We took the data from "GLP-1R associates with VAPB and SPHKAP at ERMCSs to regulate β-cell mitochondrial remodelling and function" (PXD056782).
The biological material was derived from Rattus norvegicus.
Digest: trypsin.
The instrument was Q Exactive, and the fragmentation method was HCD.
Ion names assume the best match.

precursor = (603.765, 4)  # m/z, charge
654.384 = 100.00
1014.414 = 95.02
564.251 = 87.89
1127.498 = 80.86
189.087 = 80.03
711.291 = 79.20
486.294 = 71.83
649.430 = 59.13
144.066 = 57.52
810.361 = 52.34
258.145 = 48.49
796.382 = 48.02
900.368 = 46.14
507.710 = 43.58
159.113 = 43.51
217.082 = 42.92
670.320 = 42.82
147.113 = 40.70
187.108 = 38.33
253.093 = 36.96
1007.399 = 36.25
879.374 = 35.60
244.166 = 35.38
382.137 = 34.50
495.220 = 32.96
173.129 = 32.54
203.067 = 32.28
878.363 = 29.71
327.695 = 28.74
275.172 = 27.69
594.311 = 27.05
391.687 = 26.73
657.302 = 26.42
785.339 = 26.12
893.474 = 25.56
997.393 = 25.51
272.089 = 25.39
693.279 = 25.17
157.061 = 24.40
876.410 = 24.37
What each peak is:
147.113 y1 +K
275.172 y2 +Q
670.320 y5 +HEE
785.339 y6 +D
900.368 y7 +D
1014.414 y8 +N
507.710 y8^2
1127.498 y9 +L
564.251 y9^2
657.302 y11^2 +SV
217.082 b2 +DT
711.291 b6
810.361 b7 +V
258.145 y2-17
997.393 y8-17
693.279 b6-18
189.087 a2
159.113 internal VS-28
187.108 internal VS
203.067 internal SD
253.093 internal HD
382.137 internal EHD
495.220 internal IEHD
Candidate peptides:
- DTIEHDVSSDSVLNDDHEEQK	high, 99%
Molecular formula: C97H150N28O44
Monoisotopic mass: 2411.0361 Da
Explained intensity: 61%
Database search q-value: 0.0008
Neutral mass: 2411.031 Da
Stretches of unproven order: D1-T2, I3-D6, S8-D10, S11-V12, H17-E19